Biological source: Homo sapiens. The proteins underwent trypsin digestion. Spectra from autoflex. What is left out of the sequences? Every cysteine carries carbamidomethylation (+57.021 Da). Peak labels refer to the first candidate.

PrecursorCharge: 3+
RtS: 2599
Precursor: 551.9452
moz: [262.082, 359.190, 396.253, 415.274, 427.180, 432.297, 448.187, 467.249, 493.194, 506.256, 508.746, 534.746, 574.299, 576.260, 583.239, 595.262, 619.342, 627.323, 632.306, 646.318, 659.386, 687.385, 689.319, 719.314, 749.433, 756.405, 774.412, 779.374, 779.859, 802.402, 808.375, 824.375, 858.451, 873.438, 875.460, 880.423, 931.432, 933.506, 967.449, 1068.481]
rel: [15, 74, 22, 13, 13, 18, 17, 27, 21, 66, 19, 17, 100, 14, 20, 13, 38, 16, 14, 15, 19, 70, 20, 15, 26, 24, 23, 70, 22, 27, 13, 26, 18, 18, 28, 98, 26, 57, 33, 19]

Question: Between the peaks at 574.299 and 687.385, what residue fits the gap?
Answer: Peak-to-peak difference 113.086; matches leucine or isoleucine (L/I), residue mass 113.084.

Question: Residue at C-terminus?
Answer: Lysine, i.e. K.

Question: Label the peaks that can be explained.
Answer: 359.19 is y3 +PDK, 506.26 is y4 +F, 619.34 is y5 +I, 779.37 is y6 +C, 880.42 is y7 +T, 967.45 is y8 +S, 574.30 is b5, 687.39 is b6 +L, 774.41 is b7 +S, 875.46 is b8 +T, 396.25 is b4-H2O, 756.41 is b7-H2O, 659.39 is a6, 262.08 is int(TC)

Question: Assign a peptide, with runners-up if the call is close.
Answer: {"KVVSCLSTCIFPDK": 0.99}

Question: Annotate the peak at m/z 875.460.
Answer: At m/z 875.460: b8, corresponding to the first 8 residues (KVVSCLST), charge 1+.

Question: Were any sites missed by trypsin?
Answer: 1, on the C-terminal side of K1.

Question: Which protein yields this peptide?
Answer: GDP-L-fucose synthase (GFUS, Q13630), residues 108 to 121.

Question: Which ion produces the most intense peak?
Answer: m/z 574.299 represents b5, namely the first 5 residues (KVVSC), charge 1+.